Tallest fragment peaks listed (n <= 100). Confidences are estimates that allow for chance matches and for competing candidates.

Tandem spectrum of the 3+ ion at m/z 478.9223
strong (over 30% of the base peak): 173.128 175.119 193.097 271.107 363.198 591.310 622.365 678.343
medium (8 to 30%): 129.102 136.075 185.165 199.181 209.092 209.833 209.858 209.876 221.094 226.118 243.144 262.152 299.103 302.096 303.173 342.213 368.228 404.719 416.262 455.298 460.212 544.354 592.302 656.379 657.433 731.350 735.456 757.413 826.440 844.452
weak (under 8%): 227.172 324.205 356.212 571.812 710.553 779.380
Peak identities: 175.119 -> y1 +R, 262.152 -> y2 +S, 363.198 -> y3 +T, 591.310 -> y5 +LD, 678.343 -> y6 +S, 779.380 -> y7 +T, 243.144 -> b2 +NK, 342.213 -> b3 +V, 455.298 -> b4 +I, 656.379 -> b7 +GSG, 757.413 -> b8 +T, 844.452 -> b9 +S, 460.212 -> y4-H2O, 226.118 -> b2-NH3, 324.205 -> b3-H2O, 826.440 -> b9-H2O
Sequence: NKVIGSGTSLDTSR 99%
Modifications: none | Formula: C58H103N19O23 | Precursor mass error: -1.6 ppm | Share of listed intensity explained: 51% | Backbone bonds with an ion: 9 of 13 | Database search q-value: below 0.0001 | Observed mass: 1433.745 Da | Order taken from the database: N1-K2, G5-G7, L10-D11

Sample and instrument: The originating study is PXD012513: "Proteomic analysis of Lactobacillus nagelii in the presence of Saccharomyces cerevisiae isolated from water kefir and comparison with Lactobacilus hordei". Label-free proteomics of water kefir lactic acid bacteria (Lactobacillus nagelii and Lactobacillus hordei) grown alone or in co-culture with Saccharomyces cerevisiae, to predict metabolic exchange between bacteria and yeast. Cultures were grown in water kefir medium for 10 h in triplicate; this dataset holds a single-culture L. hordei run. Sample details: organism: Liquorilactobacillus hordei; strain: TMW 1.1822; material: whole culture cells; treatment: none (single culture); time: 10 hour; medium: water kefir medium. Proteolysis was carried out with trypsin. Spectra from Q Exactive HF, fragmentation method HCD.